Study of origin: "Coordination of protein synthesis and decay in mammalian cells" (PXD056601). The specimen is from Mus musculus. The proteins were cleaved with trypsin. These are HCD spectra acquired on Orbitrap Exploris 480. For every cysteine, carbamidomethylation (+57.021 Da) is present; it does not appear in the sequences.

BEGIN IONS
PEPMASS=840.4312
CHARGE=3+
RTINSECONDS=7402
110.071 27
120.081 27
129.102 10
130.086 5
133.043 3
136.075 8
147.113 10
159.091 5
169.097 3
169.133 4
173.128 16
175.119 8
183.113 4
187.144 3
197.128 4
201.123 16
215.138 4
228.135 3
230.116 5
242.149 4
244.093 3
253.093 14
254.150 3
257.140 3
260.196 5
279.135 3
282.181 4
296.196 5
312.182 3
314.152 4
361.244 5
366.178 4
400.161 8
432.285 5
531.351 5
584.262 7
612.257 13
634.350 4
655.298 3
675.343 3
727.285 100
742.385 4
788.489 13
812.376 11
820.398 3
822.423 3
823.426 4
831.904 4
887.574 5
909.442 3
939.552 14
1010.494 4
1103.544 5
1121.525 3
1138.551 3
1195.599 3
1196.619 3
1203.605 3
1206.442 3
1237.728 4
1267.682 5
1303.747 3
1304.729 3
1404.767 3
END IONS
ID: LSITDNYGNHTGMDLVGTVVATIK
Confidence in the match: highly likely
Other contenders: nothing close
Formula: C109H179N29O37S | Calculated mass: 2518.2737 Da | Mass error: -0.8 ppm | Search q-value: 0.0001 | Organism: Mus musculus | Stretches of unproven order: T4-H10, T11-V16, G17-V19
What each peak is:
y(1)+	147.113
y(2)+	260.196
y(3)+	361.244
y(4)+	432.285
y(5)+	531.351
y(8)+	788.489
y(14)+	1404.767
y(21)++	1103.544
y(23)++	1203.605
b(2)+	201.123
y(1)-H2O+	129.102
y(1)-NH3+	130.086
b(2)-H2O+	183.113
b(3)-H2O+	296.196
a(2)+	173.128
immonium H	110.071
immonium Y	136.075